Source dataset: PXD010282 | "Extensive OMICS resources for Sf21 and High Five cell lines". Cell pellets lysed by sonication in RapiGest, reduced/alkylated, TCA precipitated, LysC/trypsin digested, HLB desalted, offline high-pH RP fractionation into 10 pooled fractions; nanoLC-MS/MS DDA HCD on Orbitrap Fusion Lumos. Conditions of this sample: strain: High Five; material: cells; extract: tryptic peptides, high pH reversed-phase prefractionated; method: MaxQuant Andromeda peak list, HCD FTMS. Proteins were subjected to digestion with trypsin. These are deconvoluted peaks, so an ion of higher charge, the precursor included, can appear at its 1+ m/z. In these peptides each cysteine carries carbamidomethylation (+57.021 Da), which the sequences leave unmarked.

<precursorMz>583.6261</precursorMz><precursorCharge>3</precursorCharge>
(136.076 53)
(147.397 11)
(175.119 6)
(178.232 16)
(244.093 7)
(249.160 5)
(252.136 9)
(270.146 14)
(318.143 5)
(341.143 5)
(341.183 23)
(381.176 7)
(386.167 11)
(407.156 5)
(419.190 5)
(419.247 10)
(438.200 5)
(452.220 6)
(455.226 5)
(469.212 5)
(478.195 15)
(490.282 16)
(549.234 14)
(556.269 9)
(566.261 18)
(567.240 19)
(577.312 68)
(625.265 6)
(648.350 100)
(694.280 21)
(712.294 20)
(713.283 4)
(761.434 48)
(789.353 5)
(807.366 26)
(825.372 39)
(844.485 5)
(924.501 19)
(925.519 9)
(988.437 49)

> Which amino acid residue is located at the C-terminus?
Residue: arginine (R).

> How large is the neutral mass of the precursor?
First m/z − 1.00728, then × 3: 1747.856 Da.

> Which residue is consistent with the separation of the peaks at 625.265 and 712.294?
Observed difference: 87.029. Matching residue: serine (S). Residue mass: 87.032.

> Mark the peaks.
648.350 is y6 | 577.312 is y5 | 136.076 is imm(Y) | 988.437 is b8 | 761.434 is y7 | 825.372 is b7 | 807.366 is b7-H2O | 694.280 is b6-H2O | 712.294 is b6 | 924.501 is y8 | 490.282 is y4 | 419.247 is y3 | 175.119 is y1 | 625.265 is b5

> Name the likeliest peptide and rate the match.
- EHTEQSLYLASALMR [0.99]